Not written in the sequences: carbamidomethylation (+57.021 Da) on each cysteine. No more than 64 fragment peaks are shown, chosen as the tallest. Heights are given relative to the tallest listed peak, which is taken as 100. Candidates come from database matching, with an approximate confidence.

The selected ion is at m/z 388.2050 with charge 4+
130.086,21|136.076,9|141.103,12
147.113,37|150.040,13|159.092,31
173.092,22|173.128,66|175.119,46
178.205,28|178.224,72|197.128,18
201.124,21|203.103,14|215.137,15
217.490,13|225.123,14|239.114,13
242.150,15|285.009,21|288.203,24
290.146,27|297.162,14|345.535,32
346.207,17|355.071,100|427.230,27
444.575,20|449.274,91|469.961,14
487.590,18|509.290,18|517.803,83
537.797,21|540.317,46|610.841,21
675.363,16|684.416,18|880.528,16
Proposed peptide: AEEWHGRPK(gg)AVR
Estimated probability: 0.99
Modifications: a diglycine remnant of ubiquitin on K9; Formula: C67H104N24O19; Error: -0.0 ppm; Explained intensity: 34%; Backbone bonds with an ion: 6 of 11; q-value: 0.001; Organism: Homo sapiens; Neutral mass: 1548.791 Da
Peak assignments: W immonium (159.09), a2 (173.09), y1 (175.12), y8^3+ (345.54), y7^2+ (449.27), y8-17^2+ (509.29), y8^2+ (517.80), y9^2+ (610.84), y10^2+ (675.36), y5 (684.42)

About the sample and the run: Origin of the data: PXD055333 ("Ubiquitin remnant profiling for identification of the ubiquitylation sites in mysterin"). The sample originates from Homo sapiens. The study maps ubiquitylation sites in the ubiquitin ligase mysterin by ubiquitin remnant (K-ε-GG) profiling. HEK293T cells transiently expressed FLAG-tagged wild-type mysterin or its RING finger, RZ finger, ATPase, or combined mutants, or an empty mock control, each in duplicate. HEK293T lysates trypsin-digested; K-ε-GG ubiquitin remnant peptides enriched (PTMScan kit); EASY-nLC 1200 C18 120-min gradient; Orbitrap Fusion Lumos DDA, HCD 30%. Recorded for this sample: strain: HEK293T; material: cells; genotype: mysterin RING finger mutant (H4014N) overexpression; extract: K-ε-GG ubiquitin remnant peptide enrichment. The proteins underwent trypsin digestion. Mass spectrometer Orbitrap Fusion Lumos, fragmentation HCD.